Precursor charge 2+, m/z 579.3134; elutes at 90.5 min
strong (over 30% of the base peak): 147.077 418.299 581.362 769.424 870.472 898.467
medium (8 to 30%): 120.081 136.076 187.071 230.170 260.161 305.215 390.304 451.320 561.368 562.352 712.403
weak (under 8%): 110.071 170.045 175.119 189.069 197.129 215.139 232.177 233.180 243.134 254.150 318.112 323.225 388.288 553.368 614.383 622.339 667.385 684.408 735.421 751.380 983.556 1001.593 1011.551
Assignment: (+304.21)-LYMGEIQ, 99%
Mods: a TMTpro tag on the N-terminus
Theoretical neutral mass: 1156.6123 Da
Precursor mass error: -0.0 ppm
Intensity explained: 80%
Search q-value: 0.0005
Peak annotations:
- 136.08: immonium Y
- 147.08: y1
- 187.07: GE internal
- 189.07: MG internal
- 243.13: y2-NH3
- 260.16: y2
- 305.22: cleaved tag
- 318.11: MGE internal
- 390.30: a1
- 418.30: b1
- 553.37: a2
- 581.36: b2
- 684.41: a3
- 712.40: b3
- 769.42: b4
- 870.47: a5
- 898.47: b5
- 983.56: a6
- 1011.55: b6

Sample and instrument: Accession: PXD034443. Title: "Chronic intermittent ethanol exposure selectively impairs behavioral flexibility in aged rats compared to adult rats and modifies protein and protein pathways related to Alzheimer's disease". Derived from Rattus norvegicus. Conditions of this sample: material: hippocampus; time: young adult (8 weeks old at start); tmt mix: ethanol gavage and water gavage rats; fraction: 3. Protease used: trypsin. The peptides were measured on Q Exactive HF.